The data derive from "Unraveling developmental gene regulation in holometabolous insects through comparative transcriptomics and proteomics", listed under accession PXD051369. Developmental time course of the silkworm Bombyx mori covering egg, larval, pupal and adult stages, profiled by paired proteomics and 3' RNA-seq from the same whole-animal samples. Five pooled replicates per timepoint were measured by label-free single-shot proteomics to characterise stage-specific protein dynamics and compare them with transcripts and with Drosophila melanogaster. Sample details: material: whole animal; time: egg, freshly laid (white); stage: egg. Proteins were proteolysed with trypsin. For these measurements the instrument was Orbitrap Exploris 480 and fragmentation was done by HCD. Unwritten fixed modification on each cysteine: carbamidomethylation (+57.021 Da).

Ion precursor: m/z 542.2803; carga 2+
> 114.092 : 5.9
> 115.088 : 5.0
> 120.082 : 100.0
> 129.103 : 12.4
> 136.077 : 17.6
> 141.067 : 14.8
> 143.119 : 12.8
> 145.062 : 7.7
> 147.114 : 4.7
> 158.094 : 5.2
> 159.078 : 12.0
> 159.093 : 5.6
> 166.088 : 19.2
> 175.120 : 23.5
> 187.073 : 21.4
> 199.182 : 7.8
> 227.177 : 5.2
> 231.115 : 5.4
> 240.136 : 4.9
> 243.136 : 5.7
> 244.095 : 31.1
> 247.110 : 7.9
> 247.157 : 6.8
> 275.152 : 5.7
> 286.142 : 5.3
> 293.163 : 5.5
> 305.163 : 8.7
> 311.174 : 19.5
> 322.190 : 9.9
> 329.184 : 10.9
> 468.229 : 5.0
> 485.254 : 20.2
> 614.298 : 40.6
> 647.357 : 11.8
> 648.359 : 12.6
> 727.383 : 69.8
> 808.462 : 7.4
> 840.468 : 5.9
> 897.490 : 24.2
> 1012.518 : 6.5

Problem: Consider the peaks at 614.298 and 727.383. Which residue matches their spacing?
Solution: A residue mass of 113.084, that of leucine or isoleucine (L/I), matches the observed gap of 113.085.

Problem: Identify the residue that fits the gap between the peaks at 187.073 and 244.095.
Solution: Gap 57.022: glycine (G), residue mass 57.021.

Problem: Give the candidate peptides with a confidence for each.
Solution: ADGLLEYFR
Conf.: 99%

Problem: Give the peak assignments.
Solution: 120.082 = immonium F | 727.383 = y5 | 614.298 = y4 | 244.095 = b3 | 897.490 = y7 | 175.120 = y1 | 187.073 = b2 | 485.254 = y3 | 136.077 = immonium Y | 159.078 = a2 | 322.190 = y2 | 305.163 = y2-NH3 | 199.182 = internal LL-CO | 1012.518 = y8 | 840.468 = y6 | 243.136 = internal LE | 286.142 = internal DGL | 158.094 = y1-NH3 | 227.177 = internal LL | 468.229 = y3-NH3

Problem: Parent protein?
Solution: Angiotensin-converting enzyme (BmAcer, Q9NDS8), residues 589 to 597.

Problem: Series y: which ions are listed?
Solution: y1, y2, y3, y4, y5, y6, y7 and y8.

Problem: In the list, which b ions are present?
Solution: b2 and b3.